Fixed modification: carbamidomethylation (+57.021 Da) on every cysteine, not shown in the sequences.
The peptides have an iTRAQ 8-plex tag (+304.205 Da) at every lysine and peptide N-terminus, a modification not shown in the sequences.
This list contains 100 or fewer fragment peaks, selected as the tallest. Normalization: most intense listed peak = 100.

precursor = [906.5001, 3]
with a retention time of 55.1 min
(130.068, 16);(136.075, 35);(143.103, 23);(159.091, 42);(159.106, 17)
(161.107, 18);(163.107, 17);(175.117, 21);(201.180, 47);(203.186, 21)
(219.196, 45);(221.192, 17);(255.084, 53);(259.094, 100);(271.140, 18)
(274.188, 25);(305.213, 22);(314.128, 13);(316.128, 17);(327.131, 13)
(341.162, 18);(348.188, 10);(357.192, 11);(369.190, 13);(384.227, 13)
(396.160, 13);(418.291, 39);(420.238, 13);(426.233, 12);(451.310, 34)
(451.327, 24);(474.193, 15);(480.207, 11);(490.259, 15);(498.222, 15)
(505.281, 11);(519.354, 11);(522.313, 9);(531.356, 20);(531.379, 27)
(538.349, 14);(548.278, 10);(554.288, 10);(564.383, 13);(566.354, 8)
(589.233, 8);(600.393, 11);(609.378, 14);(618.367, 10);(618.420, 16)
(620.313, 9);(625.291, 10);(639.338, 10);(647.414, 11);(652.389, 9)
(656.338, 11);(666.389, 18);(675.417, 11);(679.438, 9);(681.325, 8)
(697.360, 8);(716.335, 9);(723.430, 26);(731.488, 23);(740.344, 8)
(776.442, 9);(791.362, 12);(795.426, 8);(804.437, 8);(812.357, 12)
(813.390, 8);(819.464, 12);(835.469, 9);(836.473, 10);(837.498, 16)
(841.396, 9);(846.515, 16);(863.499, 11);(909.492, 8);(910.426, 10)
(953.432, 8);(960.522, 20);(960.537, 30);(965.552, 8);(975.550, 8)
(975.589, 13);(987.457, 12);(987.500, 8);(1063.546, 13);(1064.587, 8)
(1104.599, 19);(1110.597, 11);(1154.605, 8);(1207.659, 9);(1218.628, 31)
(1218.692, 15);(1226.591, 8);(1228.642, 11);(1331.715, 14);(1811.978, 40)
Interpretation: LISIDEENLYLWSLDASK - near certain, 99%
Modifications: only the fixed ones
Molecular formula: C110[13C]14H197N27[15N]2O38
Bonds covered: 14 of 17
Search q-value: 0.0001
Order not fixed by the main ion series: Y10-L11, W12-S13, L14-D15
Matched peaks: 136.075 [Imm-Y]; 159.091 [Imm-W]; 418.291 [b1+]; 451.310 [y1+]; 531.379 [b2+]; 538.349 [y2+]; 600.393 [b3-H2O+]; 609.378 [y3+]; 618.420 [b3+]; 731.488 [b4+]; 819.464 [y5-H2O+]; 837.498 [y5+]; 846.515 [b5+]; 975.550 [b6+]; 1104.599 [b7+]; 1110.597 [y7+]; 1218.628 [b8+]; 1331.715 [b9+]

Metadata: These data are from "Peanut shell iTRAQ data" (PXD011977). Derived from Arachis hypogaea. Experimental condition: run type: fraction series; material: shell; extract: high-pH reversed-phase peptide fraction; itraq channels: mixed treatment conditions. Proteins were proteolysed with trypsin. The measurements were made on TripleTOF 5600.